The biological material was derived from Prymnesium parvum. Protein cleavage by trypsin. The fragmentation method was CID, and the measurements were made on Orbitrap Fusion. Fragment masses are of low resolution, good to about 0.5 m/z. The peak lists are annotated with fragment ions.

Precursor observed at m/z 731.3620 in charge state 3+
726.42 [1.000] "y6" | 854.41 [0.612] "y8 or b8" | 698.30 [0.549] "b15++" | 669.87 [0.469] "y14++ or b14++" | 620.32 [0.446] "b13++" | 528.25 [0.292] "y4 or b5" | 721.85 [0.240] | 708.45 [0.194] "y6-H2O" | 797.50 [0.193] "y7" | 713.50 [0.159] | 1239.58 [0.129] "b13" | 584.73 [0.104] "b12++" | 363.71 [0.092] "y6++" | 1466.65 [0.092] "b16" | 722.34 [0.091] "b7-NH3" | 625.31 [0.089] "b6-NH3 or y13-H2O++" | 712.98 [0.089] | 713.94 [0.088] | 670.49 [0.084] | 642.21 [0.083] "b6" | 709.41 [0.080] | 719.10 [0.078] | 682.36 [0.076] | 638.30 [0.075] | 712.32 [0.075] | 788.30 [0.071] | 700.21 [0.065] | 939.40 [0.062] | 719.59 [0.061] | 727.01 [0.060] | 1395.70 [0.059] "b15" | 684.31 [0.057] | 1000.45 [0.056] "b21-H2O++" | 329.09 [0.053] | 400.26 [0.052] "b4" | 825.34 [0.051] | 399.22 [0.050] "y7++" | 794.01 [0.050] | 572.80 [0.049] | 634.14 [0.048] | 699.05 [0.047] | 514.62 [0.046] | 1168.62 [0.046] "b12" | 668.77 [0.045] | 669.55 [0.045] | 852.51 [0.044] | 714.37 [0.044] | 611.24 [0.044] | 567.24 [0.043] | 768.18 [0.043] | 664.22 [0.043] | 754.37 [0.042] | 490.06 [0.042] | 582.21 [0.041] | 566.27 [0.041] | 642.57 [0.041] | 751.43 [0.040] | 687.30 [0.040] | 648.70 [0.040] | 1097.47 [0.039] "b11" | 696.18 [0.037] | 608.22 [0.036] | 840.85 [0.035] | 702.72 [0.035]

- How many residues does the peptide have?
  Its length is 22 residues.

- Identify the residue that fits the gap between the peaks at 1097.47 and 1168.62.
  Delta = 71.15; match: alanine (A) (residue mass 71.04).

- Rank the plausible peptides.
  1) AAAWQNPDATAAAVGAPTPQQR - 99%

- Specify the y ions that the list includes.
  y6 and y7.